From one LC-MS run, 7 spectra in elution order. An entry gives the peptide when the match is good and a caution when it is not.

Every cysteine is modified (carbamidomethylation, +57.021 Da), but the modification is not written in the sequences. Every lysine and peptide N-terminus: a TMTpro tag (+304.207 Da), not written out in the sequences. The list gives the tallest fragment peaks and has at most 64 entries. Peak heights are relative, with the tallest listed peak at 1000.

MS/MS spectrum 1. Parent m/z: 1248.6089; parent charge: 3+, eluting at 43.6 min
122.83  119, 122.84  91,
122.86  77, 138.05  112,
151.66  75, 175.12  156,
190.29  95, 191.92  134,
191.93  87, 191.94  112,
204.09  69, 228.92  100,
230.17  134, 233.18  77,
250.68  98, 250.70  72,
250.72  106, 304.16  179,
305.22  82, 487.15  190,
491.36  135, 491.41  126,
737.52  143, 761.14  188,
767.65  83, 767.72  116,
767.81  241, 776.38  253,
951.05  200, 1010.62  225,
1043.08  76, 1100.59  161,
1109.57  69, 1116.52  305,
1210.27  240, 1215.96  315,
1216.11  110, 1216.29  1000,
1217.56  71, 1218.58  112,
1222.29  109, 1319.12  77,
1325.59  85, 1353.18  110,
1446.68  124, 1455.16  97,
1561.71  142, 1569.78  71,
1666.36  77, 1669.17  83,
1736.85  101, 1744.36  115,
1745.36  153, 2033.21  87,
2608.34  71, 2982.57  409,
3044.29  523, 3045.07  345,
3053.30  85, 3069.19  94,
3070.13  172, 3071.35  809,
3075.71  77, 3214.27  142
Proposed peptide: KSADAGSQKDS(+79.97)DDSAATPQDETIEER (confidence 0.85)
Modifications: phosphorylation on S11
Bond coverage: 10 of 25
Species: Mus musculus
Peak assignments:
122.83  119 [unassigned], 122.84  91 [unassigned],
122.86  77 [unassigned], 138.05  112 [unassigned],
151.66  75 [unassigned], 175.12  156 [y1],
190.29  95 [unassigned], 191.92  134 [unassigned],
191.93  87 [unassigned], 191.94  112 [unassigned],
204.09  69 [unassigned], 228.92  100 [unassigned],
230.17  134 [unassigned], 233.18  77 [unassigned],
250.68  98 [unassigned], 250.70  72 [unassigned],
250.72  106 [unassigned], 304.16  179 [y2],
305.22  82 [tag ion], 487.15  190 [unassigned],
491.36  135 [unassigned], 491.41  126 [unassigned],
737.52  143 [b1], 761.14  188 [unassigned],
767.65  83 [unassigned], 767.72  116 [unassigned],
767.81  241 [unassigned], 776.38  253 [y6],
951.05  200 [b10^2], 1010.62  225 [b4],
1043.08  76 [b12-H3PO4^2], 1100.59  161 [b13-H3PO4^2],
1109.57  69 [unassigned], 1116.52  305 [y9],
1210.27  240 [unassigned], 1215.96  315 [p-H3PO4^3],
1216.11  110 [unassigned], 1216.29  1000 [p-H3PO4^3 isotope],
1217.56  71 [y10], 1218.58  112 [unassigned],
1222.29  109 [unassigned], 1319.12  77 [unassigned],
1325.59  85 [unassigned], 1353.18  110 [unassigned],
1446.68  124 [y13], 1455.16  97 [y25-H3PO4^2],
1561.71  142 [y14], 1569.78  71 [unassigned],
1666.36  77 [unassigned], 1669.17  83 [unassigned],
1736.85  101 [unassigned], 1744.36  115 [unassigned],
1745.36  153 [unassigned], 2033.21  87 [unassigned],
2608.34  71 [unassigned], 2982.57  409 [unassigned],
3044.29  523 [unassigned], 3045.07  345 [unassigned],
3053.30  85 [unassigned], 3069.19  94 [unassigned],
3070.13  172 [unassigned], 3071.35  809 [unassigned],
3075.71  77 [unassigned], 3214.27  142 [unassigned]

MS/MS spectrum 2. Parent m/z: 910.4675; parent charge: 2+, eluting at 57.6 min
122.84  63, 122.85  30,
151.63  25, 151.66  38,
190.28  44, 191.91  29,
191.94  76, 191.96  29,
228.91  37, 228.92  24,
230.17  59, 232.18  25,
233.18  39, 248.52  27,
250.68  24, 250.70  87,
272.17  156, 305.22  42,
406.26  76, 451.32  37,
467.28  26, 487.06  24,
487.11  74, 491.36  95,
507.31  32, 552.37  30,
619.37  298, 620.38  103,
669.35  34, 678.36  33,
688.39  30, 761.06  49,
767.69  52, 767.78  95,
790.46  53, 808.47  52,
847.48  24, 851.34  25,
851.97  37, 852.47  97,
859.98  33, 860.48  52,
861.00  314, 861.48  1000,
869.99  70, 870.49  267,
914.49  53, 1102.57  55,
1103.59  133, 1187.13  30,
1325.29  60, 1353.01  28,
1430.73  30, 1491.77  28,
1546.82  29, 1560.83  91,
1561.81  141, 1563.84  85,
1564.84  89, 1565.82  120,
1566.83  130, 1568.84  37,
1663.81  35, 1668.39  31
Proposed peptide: TTITSPES(+79.97)PHLPR (confidence 0.99)
Modifications: phosphorylation on S8
Bond coverage: 5 of 12
Species: Mus musculus
Peak assignments:
122.84  63 [unassigned], 122.85  30 [unassigned],
151.63  25 [unassigned], 151.66  38 [unassigned],
190.28  44 [unassigned], 191.91  29 [unassigned],
191.94  76 [unassigned], 191.96  29 [unassigned],
228.91  37 [unassigned], 228.92  24 [unassigned],
230.17  59 [unassigned], 232.18  25 [unassigned],
233.18  39 [unassigned], 248.52  27 [unassigned],
250.68  24 [unassigned], 250.70  87 [unassigned],
272.17  156 [y2], 305.22  42 [tag ion],
406.26  76 [b1], 451.32  37 [unassigned],
467.28  26 [unassigned], 487.06  24 [unassigned],
487.11  74 [unassigned], 491.36  95 [unassigned],
507.31  32 [b2], 552.37  30 [unassigned],
619.37  298 [y5], 620.38  103 [unassigned],
669.35  34 [b10-H3PO4^2], 678.36  33 [unassigned],
688.39  30 [y6-H3PO4], 761.06  49 [unassigned],
767.69  52 [unassigned], 767.78  95 [unassigned],
790.46  53 [b5-H2O], 808.47  52 [b5],
847.48  24 [unassigned], 851.34  25 [unassigned],
851.97  37 [unassigned], 852.47  97 [unassigned],
859.98  33 [unassigned], 860.48  52 [unassigned],
861.00  314 [unassigned], 861.48  1000 [p-H3PO4^2],
869.99  70 [unassigned], 870.49  267 [unassigned],
914.49  53 [y8-H3PO4], 1102.57  55 [y10-H3PO4],
1103.59  133 [b8-H3PO4], 1187.13  30 [unassigned],
1325.29  60 [unassigned], 1353.01  28 [unassigned],
1430.73  30 [unassigned], 1491.77  28 [unassigned],
1546.82  29 [unassigned], 1560.83  91 [unassigned],
1561.81  141 [unassigned], 1563.84  85 [unassigned],
1564.84  89 [unassigned], 1565.82  120 [unassigned],
1566.83  130 [unassigned], 1568.84  37 [unassigned],
1663.81  35 [unassigned], 1668.39  31 [unassigned]

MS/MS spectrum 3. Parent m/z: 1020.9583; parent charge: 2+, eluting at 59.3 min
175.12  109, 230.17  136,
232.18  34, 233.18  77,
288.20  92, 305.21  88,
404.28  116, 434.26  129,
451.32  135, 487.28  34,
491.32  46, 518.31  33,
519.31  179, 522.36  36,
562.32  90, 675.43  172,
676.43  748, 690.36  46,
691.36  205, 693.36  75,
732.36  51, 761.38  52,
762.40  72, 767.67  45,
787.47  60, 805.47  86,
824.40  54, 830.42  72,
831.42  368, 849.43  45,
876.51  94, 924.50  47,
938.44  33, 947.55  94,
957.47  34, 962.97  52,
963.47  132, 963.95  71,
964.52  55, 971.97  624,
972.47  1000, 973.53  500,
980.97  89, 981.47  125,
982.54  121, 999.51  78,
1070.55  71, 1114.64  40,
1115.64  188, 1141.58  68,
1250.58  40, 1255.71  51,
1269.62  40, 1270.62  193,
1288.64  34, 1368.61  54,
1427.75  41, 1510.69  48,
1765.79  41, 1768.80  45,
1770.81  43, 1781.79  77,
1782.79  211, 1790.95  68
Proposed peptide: EQMMNSSVSSGSGS(+79.97)LR (confidence 0.25); alternatively EQMMNS(+79.97)SVSSGSGSLR (confidence 0.20); alternatively EQMMNSSVS(+79.97)SGSGSLR (confidence 0.15); alternatively EQMMNSSVSSGS(+79.97)GSLR (confidence 0.15)
Peak assignments (top candidate):
175.12  109 [y1], 230.17  136 [unassigned],
232.18  34 [unassigned], 233.18  77 [unassigned],
288.20  92 [y2], 305.21  88 [tag ion],
404.28  116 [unassigned], 434.26  129 [b1],
451.32  135 [unassigned], 487.28  34 [unassigned],
491.32  46 [unassigned], 518.31  33 [unassigned],
519.31  179 [unassigned], 522.36  36 [unassigned],
562.32  90 [b2], 675.43  172 [unassigned],
676.43  748 [unassigned], 690.36  46 [unassigned],
691.36  205 [unassigned], 693.36  75 [b3],
732.36  51 [y8-H3PO4], 761.38  52 [unassigned],
762.40  72 [unassigned], 767.67  45 [unassigned],
787.47  60 [unassigned], 805.47  86 [unassigned],
824.40  54 [b4], 830.42  72 [unassigned],
831.42  368 [unassigned], 849.43  45 [unassigned],
876.51  94 [unassigned], 924.50  47 [unassigned],
938.44  33 [b5], 947.55  94 [unassigned],
957.47  34 [unassigned], 962.97  52 [unassigned],
963.47  132 [unassigned], 963.95  71 [unassigned],
964.52  55 [unassigned], 971.97  624 [p-H3PO4^2],
972.47  1000 [p-H3PO4^2 isotope], 973.53  500 [unassigned],
980.97  89 [unassigned], 981.47  125 [unassigned],
982.54  121 [unassigned], 999.51  78 [unassigned],
1070.55  71 [unassigned], 1114.64  40 [unassigned],
1115.64  188 [unassigned], 1141.58  68 [unassigned],
1250.58  40 [y13-H3PO4], 1255.71  51 [unassigned],
1269.62  40 [unassigned], 1270.62  193 [unassigned],
1288.64  34 [unassigned], 1368.61  54 [b10-NH3],
1427.75  41 [unassigned], 1510.69  48 [unassigned],
1765.79  41 [unassigned], 1768.80  45 [unassigned],
1770.81  43 [unassigned], 1781.79  77 [unassigned],
1782.79  211 [unassigned], 1790.95  68 [unassigned]

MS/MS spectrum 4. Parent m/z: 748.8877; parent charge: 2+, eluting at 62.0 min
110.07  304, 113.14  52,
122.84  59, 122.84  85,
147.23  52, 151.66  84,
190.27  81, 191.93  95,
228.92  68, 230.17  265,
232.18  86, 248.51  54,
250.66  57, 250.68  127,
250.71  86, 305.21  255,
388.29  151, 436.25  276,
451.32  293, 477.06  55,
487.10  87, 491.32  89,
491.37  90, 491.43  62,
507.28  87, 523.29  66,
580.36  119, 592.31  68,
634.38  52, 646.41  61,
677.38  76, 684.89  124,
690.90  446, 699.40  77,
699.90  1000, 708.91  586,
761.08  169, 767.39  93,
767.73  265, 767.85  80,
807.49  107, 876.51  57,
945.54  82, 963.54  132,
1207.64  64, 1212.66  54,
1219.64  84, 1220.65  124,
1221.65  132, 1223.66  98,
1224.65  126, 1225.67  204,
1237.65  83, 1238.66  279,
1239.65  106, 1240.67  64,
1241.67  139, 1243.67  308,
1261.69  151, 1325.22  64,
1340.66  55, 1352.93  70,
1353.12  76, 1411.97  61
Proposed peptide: MSS(+79.97)LNEK (confidence 0.98)
Modifications: phosphorylation on S3
Bond coverage: 5 of 6
Species: Mus musculus
Peak assignments:
110.07  304 [unassigned], 113.14  52 [unassigned],
122.84  59 [unassigned], 122.84  85 [unassigned],
147.23  52 [unassigned], 151.66  84 [unassigned],
190.27  81 [unassigned], 191.93  95 [unassigned],
228.92  68 [unassigned], 230.17  265 [unassigned],
232.18  86 [unassigned], 248.51  54 [unassigned],
250.66  57 [unassigned], 250.68  127 [unassigned],
250.71  86 [unassigned], 305.21  255 [tag ion],
388.29  151 [unassigned], 436.25  276 [b1],
451.32  293 [y1], 477.06  55 [unassigned],
487.10  87 [unassigned], 491.32  89 [unassigned],
491.37  90 [unassigned], 491.43  62 [unassigned],
507.28  87 [unassigned], 523.29  66 [b2],
580.36  119 [y2], 592.31  68 [b3-H3PO4],
634.38  52 [unassigned], 646.41  61 [unassigned],
677.38  76 [y3-NH3], 684.89  124 [unassigned],
690.90  446 [unassigned], 699.40  77 [unassigned],
699.90  1000 [p-H3PO4^2], 708.91  586 [unassigned],
761.08  169 [unassigned], 767.39  93 [unassigned],
767.73  265 [unassigned], 767.85  80 [unassigned],
807.49  107 [y4], 876.51  57 [y5-H3PO4],
945.54  82 [unassigned], 963.54  132 [y6-H3PO4],
1207.64  64 [unassigned], 1212.66  54 [unassigned],
1219.64  84 [unassigned], 1220.65  124 [unassigned],
1221.65  132 [unassigned], 1223.66  98 [unassigned],
1224.65  126 [unassigned], 1225.67  204 [unassigned],
1237.65  83 [unassigned], 1238.66  279 [unassigned],
1239.65  106 [unassigned], 1240.67  64 [unassigned],
1241.67  139 [unassigned], 1243.67  308 [unassigned],
1261.69  151 [unassigned], 1325.22  64 [unassigned],
1340.66  55 [unassigned], 1352.93  70 [unassigned],
1353.12  76 [unassigned], 1411.97  61 [unassigned]

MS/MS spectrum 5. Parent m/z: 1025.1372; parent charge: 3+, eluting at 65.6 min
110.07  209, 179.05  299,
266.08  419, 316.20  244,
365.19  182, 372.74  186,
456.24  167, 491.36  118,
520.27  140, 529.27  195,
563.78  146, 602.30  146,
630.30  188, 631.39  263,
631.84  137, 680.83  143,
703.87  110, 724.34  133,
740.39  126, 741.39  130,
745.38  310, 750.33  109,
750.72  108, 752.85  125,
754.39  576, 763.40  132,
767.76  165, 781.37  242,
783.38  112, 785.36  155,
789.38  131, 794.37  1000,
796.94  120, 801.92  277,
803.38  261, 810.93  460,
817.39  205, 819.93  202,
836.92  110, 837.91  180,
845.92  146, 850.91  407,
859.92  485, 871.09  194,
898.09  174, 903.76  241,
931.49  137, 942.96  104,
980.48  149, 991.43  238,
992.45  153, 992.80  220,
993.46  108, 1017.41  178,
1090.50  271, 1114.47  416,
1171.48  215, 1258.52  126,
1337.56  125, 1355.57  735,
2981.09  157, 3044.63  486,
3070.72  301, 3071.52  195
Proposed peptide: S(+79.97)RTLSQSSESGTLPSGPPGHTMEVSC (confidence 0.75); alternatively SRT(+79.97)LSQSSESGTLPSGPPGHTMEVSC (confidence 0.20)
Species: Mus musculus
Peak assignments (top candidate):
110.07  209 [immonium H], 179.05  299 [y1],
266.08  419 [y2], 316.20  244 [b3-H3PO4^2],
365.19  182 [b3^2], 372.74  186 [b4-H3PO4^2],
456.24  167 [b5-H2O^2], 491.36  118 [unassigned],
520.27  140 [b6-H2O^2], 529.27  195 [b6^2],
563.78  146 [b7-H2O^2], 602.30  146 [unassigned],
630.30  188 [unassigned], 631.39  263 [b3-H3PO4],
631.84  137 [b9-H3PO4^2], 680.83  143 [b9^2],
703.87  110 [b11-H3PO4^2], 724.34  133 [b10^2],
740.39  126 [unassigned], 741.39  130 [unassigned],
745.38  310 [unassigned], 750.33  109 [unassigned],
750.72  108 [unassigned], 752.85  125 [b11^2],
754.39  576 [b12-H3PO4^2], 763.40  132 [unassigned],
767.76  165 [unassigned], 781.37  242 [unassigned],
783.38  112 [unassigned], 785.36  155 [y15^2],
789.38  131 [unassigned], 794.37  1000 [b12-H2O^2],
796.94  120 [unassigned], 801.92  277 [unassigned],
803.38  261 [b12^2], 810.93  460 [b13-H3PO4^2],
817.39  205 [unassigned], 819.93  202 [unassigned],
836.92  110 [unassigned], 837.91  180 [unassigned],
845.92  146 [unassigned], 850.91  407 [b13-H2O^2],
859.92  485 [b13^2], 871.09  194 [unassigned],
898.09  174 [unassigned], 903.76  241 [unassigned],
931.49  137 [b16-H3PO4^2], 942.96  104 [b15-H2O^2],
980.48  149 [b16^2], 991.43  238 [unassigned],
992.45  153 [unassigned], 992.80  220 [unassigned],
993.46  108 [unassigned], 1017.41  178 [y9],
1090.50  271 [unassigned], 1114.47  416 [y10],
1171.48  215 [y11], 1258.52  126 [y12],
1337.56  125 [y13-H2O], 1355.57  735 [y13],
2981.09  157 [unassigned], 3044.63  486 [unassigned],
3070.72  301 [unassigned], 3071.52  195 [unassigned]

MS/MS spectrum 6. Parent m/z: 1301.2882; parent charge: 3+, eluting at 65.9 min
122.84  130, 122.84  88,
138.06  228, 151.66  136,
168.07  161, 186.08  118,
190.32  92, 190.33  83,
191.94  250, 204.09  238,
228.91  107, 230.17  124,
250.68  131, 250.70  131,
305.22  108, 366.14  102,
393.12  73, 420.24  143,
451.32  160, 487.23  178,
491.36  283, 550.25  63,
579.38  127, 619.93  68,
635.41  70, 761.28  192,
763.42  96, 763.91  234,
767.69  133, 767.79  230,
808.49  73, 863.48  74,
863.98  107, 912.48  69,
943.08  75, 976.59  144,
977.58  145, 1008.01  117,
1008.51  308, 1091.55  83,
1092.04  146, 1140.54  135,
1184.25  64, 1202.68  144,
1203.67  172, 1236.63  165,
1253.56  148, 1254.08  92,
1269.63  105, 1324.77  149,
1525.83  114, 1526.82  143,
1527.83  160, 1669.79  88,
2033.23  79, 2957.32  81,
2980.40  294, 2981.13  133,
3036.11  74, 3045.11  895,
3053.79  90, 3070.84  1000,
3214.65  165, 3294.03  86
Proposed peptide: DSS(+79.97)CQTSNSVEKTPS(+79.97)PPEPEPAGTAQK (confidence 0.25); alternatively DS(+79.97)SCQTSNSVEKTPS(+79.97)PPEPEPAGTAQK (confidence 0.20); alternatively DSSCQT(+79.97)SNSVEKTPS(+79.97)PPEPEPAGTAQK (confidence 0.10); alternatively DSSCQTS(+79.97)NSVEKTPS(+79.97)PPEPEPAGTAQK (confidence 0.10)
Peak assignments (top candidate):
122.84  130 [unassigned], 122.84  88 [unassigned],
138.06  228 [unassigned], 151.66  136 [unassigned],
168.07  161 [unassigned], 186.08  118 [unassigned],
190.32  92 [unassigned], 190.33  83 [unassigned],
191.94  250 [unassigned], 204.09  238 [unassigned],
228.91  107 [unassigned], 230.17  124 [unassigned],
250.68  131 [unassigned], 250.70  131 [unassigned],
305.22  108 [tag ion], 366.14  102 [unassigned],
393.12  73 [unassigned], 420.24  143 [b1],
451.32  160 [y1], 487.23  178 [unassigned],
491.36  283 [unassigned], 550.25  63 [unassigned],
579.38  127 [y2], 619.93  68 [unassigned],
635.41  70 [unassigned], 761.28  192 [unassigned],
763.42  96 [y12^2], 763.91  234 [unassigned],
767.69  133 [unassigned], 767.79  230 [unassigned],
808.49  73 [y5], 863.48  74 [unassigned],
863.98  107 [unassigned], 912.48  69 [unassigned],
943.08  75 [unassigned], 976.59  144 [y7],
977.58  145 [unassigned], 1008.01  117 [b13-H3PO4^2],
1008.51  308 [unassigned], 1091.55  83 [unassigned],
1092.04  146 [unassigned], 1140.54  135 [unassigned],
1184.25  64 [unassigned], 1202.68  144 [y9],
1203.67  172 [y9 isotope], 1236.63  165 [unassigned],
1253.56  148 [unassigned], 1254.08  92 [unassigned],
1269.63  105 [unassigned], 1324.77  149 [unassigned],
1525.83  114 [y12], 1526.82  143 [unassigned],
1527.83  160 [unassigned], 1669.79  88 [unassigned],
2033.23  79 [unassigned], 2957.32  81 [unassigned],
2980.40  294 [unassigned], 2981.13  133 [unassigned],
3036.11  74 [unassigned], 3045.11  895 [unassigned],
3053.79  90 [unassigned], 3070.84  1000 [unassigned],
3214.65  165 [unassigned], 3294.03  86 [unassigned]

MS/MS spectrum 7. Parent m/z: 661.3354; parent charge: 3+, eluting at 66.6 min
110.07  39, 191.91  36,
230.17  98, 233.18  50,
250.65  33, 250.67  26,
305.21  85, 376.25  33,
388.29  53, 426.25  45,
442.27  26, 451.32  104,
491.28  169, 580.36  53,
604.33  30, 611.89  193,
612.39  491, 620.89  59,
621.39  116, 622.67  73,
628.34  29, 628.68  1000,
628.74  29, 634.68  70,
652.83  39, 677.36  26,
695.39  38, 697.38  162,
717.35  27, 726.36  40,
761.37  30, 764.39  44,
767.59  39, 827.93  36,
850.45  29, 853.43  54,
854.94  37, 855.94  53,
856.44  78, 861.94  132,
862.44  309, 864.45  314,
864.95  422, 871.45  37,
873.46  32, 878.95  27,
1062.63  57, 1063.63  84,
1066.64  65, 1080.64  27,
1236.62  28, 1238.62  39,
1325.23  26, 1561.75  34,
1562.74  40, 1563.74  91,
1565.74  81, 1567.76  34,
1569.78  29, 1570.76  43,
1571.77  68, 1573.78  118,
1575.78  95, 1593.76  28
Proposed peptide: ADWSS(+79.97)LSRDEK (confidence 0.55); alternatively ADWSSLS(+79.97)RDEK (confidence 0.40)
Species: Mus musculus
Peak assignments (top candidate):
110.07  39 [unassigned], 191.91  36 [unassigned],
230.17  98 [unassigned], 233.18  50 [unassigned],
250.65  33 [unassigned], 250.67  26 [unassigned],
305.21  85 [tag ion], 376.25  33 [b1],
388.29  53 [unassigned], 426.25  45 [y4^2],
442.27  26 [unassigned], 451.32  104 [y1],
491.28  169 [b2], 580.36  53 [y2],
604.33  30 [unassigned], 611.89  193 [unassigned],
612.39  491 [unassigned], 620.89  59 [unassigned],
621.39  116 [unassigned], 622.67  73 [unassigned],
628.34  29 [unassigned], 628.68  1000 [p-H3PO4^3],
628.74  29 [unassigned], 634.68  70 [unassigned],
652.83  39 [b9-H3PO4^2], 677.36  26 [b3],
695.39  38 [y3], 697.38  162 [y9-H3PO4^2],
717.35  27 [b10-H3PO4^2], 726.36  40 [unassigned],
761.37  30 [unassigned], 764.39  44 [b4],
767.59  39 [unassigned], 827.93  36 [unassigned],
850.45  29 [unassigned], 853.43  54 [unassigned],
854.94  37 [unassigned], 855.94  53 [unassigned],
856.44  78 [unassigned], 861.94  132 [unassigned],
862.44  309 [unassigned], 864.45  314 [unassigned],
864.95  422 [unassigned], 871.45  37 [unassigned],
873.46  32 [unassigned], 878.95  27 [unassigned],
1062.63  57 [unassigned], 1063.63  84 [unassigned],
1066.64  65 [unassigned], 1080.64  27 [unassigned],
1236.62  28 [unassigned], 1238.62  39 [unassigned],
1325.23  26 [unassigned], 1561.75  34 [unassigned],
1562.74  40 [unassigned], 1563.74  91 [unassigned],
1565.74  81 [unassigned], 1567.76  34 [unassigned],
1569.78  29 [unassigned], 1570.76  43 [unassigned],
1571.77  68 [unassigned], 1573.78  118 [unassigned],
1575.78  95 [unassigned], 1593.76  28 [unassigned]

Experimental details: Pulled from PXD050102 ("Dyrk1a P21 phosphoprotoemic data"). The biological source of the sample is Mus musculus. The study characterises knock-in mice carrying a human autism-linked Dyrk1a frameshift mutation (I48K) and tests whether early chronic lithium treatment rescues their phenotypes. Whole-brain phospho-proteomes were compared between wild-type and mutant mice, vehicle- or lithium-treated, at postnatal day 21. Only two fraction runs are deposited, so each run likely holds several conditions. Experimental condition: material: whole brain; time: postnatal day 21; extract: phosphopeptide immunoaffinity enrichment. Digestion of the proteins employed trypsin. Acquisition: HCD on Orbitrap Fusion.